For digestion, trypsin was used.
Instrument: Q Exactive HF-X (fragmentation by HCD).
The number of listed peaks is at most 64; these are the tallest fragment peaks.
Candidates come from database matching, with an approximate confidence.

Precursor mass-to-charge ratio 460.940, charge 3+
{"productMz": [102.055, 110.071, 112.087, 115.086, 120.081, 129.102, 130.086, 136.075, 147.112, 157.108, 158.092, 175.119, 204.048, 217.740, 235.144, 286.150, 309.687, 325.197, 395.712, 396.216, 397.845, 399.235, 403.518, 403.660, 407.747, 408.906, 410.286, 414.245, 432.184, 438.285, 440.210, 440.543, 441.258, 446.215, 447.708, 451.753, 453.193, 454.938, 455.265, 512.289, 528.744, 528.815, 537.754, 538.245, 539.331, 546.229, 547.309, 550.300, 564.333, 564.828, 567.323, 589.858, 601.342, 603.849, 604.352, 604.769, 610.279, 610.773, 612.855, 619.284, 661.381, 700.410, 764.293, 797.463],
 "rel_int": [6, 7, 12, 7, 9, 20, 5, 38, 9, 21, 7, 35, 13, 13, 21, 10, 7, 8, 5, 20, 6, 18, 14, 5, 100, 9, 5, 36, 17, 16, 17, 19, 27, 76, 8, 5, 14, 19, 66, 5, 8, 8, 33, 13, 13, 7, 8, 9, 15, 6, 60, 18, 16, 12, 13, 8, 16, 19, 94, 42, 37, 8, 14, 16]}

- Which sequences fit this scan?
  RPALEPVRSSLR
P(correct): 99%

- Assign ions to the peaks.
  m/z 407.747: y7 2+
m/z 612.855: y11 2+
m/z 455.265: parent-NH3 3+
m/z 567.323: b5
m/z 175.119: y1
m/z 157.108: y1-H2O
m/z 454.938: parent-H2O 3+
m/z 399.235: y7-NH3 2+
m/z 438.285: b4
m/z 797.463: y7-NH3
m/z 601.342: y5-NH3
m/z 564.333: y10 2+
m/z 604.352: b11 2+ isotope
m/z 539.331: a5
m/z 603.849: b11 2+
m/z 112.087: imm. R-NH3
m/z 408.906: y11 3+
m/z 550.300: b5-NH3
m/z 325.197: b3
m/z 700.410: y6-NH3
m/z 547.309: b10 2+
m/z 528.815: y9 2+
m/z 158.092: y1-NH3
m/z 309.687: y5 2+
m/z 102.055: imm. E
m/z 410.286: a4